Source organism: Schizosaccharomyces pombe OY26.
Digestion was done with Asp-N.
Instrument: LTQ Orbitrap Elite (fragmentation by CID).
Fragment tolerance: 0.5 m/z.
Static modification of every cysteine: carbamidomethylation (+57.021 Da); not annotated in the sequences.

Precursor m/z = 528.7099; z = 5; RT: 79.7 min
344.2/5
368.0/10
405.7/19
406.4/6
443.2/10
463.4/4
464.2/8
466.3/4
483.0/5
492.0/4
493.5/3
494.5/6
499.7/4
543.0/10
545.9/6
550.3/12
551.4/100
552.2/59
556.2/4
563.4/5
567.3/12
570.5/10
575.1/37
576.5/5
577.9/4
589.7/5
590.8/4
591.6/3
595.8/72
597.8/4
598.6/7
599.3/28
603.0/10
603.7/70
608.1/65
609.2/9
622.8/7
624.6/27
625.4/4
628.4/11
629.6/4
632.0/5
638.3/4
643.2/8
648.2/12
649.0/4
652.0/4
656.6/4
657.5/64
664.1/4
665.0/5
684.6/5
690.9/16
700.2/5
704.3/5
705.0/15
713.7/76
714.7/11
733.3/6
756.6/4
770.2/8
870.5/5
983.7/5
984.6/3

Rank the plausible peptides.
DDLVKVSVARASAILSSQRPKKTVA
How sure: 99%
Could also be: -

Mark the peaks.
y10++ = 551.4, b14++ = 713.7, y17+++ = 595.8, y11++ = 608.1, b13-H2O++ or b13-NH3++ = 648.2, y18+++ = 628.4, b4 = 443.2, y13++ = 700.2, b3 = 344.2

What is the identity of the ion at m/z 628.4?
The peak at m/z 628.4 is assigned to y18+++, which represents the last 18 residues (VARASAILSSQRPKKTVA), charge 3+.

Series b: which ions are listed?
b3, b4 and b14.